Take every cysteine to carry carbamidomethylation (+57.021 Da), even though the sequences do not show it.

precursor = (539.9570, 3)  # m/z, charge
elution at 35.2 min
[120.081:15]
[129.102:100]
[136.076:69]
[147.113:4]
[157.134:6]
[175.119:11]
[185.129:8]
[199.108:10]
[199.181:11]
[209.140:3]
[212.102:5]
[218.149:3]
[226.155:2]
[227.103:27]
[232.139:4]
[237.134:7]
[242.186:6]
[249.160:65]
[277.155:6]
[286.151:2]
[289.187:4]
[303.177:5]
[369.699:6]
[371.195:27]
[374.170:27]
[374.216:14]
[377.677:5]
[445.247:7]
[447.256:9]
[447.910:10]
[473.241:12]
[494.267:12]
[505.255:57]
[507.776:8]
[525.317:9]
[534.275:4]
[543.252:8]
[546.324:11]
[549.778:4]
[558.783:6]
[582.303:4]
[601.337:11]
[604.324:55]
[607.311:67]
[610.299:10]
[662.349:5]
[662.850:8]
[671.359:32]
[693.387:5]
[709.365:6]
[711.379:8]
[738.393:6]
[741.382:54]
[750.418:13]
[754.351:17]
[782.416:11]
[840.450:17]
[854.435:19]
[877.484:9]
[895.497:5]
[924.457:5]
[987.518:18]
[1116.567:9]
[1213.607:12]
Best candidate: YIKPEFVHVMAAGR - 99%
Modifications: none
Formula: C75H116N20O18S
Calculated mass: 1616.8497 Da
Explained intensity: 70%
Protein match: Transport protein associated with Fe-S cluster assembly ATP-binding component (sufC, Q0RH32)
Position in protein: 210-223
Species: Frankia alni
Order taken from the database: Y1-I2
Fragment ions: y1 (175.119) | y2 (232.139) | y3 (303.177) | y4 (374.216) | y5 (505.255) | y6 (604.324) | y7 (741.382) | y7++ (371.195) | y8 (840.450) | y9 (987.518) | y9++ (494.267) | y10 (1116.567) | y10++ (558.783) | y11 (1213.607) | y11++ (607.311) | y12++ (671.359) | y12+++ (447.910) | b2 (277.155) | b7 (877.484) | b8++ (507.776) | y3-NH3 (286.151) | y10-H2O++ (549.778) | y12-H2O++ (662.349) | y12-NH3++ (662.850) | a2 (249.160) | internal PE-CO (199.108) | internal VH-CO (209.140) | internal KP (226.155) | internal PE (227.103) | internal VH (237.134) | internal IK (242.186) | internal PEF (374.170) | internal PEFV (473.241) | internal PEFVH (610.299) | internal PEFVHV (709.365) | imm F (120.081) | imm Y (136.076)
Probable co-eluting peptide: AERGEPNLGFVSAAAK [z=3] - y1 (147.113) | y2 (218.149) | y3 (289.187) | y5 (447.256) | b5 (543.252) | y6 (546.324) | y8 (750.418) | b7 (754.351) | b9 (924.457)

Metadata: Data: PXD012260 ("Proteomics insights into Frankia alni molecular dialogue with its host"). Sample from Frankia alni ACN14a. Experimental condition: strain: ACN14a. Protein digestion was performed with trypsin. Analysis was carried out on Q Exactive.